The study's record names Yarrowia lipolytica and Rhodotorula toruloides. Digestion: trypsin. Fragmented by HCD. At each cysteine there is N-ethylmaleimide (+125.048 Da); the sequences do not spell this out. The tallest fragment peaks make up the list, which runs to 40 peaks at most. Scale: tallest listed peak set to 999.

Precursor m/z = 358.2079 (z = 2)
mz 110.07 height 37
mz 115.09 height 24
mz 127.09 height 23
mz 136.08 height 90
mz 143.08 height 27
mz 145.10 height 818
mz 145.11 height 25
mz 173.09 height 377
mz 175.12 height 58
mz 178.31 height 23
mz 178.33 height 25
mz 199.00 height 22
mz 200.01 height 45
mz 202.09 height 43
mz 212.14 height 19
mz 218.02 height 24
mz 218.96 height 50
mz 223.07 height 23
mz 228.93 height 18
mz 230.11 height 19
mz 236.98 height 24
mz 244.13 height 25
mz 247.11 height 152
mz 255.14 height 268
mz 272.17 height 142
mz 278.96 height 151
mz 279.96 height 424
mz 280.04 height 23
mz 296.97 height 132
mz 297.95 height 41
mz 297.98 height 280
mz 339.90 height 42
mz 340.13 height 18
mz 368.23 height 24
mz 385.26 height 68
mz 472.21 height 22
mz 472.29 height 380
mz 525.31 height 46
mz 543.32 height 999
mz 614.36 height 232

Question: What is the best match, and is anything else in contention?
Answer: TAASLPR
Confidence: 0.99

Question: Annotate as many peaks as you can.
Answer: internal AA-CO at 115.09, internal AA at 143.08, a2 at 145.10, b2 at 173.09, y1 at 175.12, internal AAS at 230.11, b3 at 244.13, y2-NH3 at 255.14, y2 at 272.17, y3-NH3 at 368.23, y3 at 385.26, y4 at 472.29, y5-H2O at 525.31, y5 at 543.32, y6 at 614.36

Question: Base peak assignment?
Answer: m/z: 543.32 | Ion: y5 | Description: the last 5 residues (ASLPR), charge 1+